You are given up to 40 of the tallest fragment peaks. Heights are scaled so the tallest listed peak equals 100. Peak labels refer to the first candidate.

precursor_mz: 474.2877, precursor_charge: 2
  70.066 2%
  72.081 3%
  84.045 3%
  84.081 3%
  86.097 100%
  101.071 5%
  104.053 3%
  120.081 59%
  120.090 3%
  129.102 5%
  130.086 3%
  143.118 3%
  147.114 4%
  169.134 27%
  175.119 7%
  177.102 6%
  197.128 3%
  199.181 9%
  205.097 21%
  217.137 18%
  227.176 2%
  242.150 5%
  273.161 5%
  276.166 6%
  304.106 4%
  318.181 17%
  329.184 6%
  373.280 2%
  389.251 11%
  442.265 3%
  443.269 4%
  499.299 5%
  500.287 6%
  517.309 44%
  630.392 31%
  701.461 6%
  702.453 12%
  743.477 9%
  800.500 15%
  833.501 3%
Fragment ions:
  175.119 y1 +R
  276.166 y2 +T
  389.251 y3 +I
  517.309 y4 +Q
  630.392 y5 +I
  743.477 y6 +L
  800.500 y7 +G
  205.097 b2 +FG
  318.181 b3 +L
  499.299 y4-H2O
  500.287 y4-NH3
  177.102 a2
  199.181 int(LI-CO)
  227.176 int(LI)
  242.150 int(IQ)
  84.045 imm Q-NH3
  86.097 imm L/I
  101.071 imm Q
  120.081 imm F
Sequences that fit:
  FGLIQITR, 0.99
Mods: none
Theoretical neutral mass: 946.5600 Da
Precursor error: +0.9 ppm
Matched intensity: 75%
Bond coverage: 7 of 7
Neutral mass: 946.561 Da
Order taken from the database: none

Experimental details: Organism: Maribacter sp. MAR_2009_72. Experimental condition: strain: MAR_2009_72 (DSM 29384); material: cells; medium: HaHa_100V with 0.3 g/L casamino acids; treatment: galactose; dose: 2 g/L; time: harvest at OD600 0.25. The protein sample was treated with trypsin for digestion. The fragmentation method was HCD, and the measurements were made on Q Exactive HF.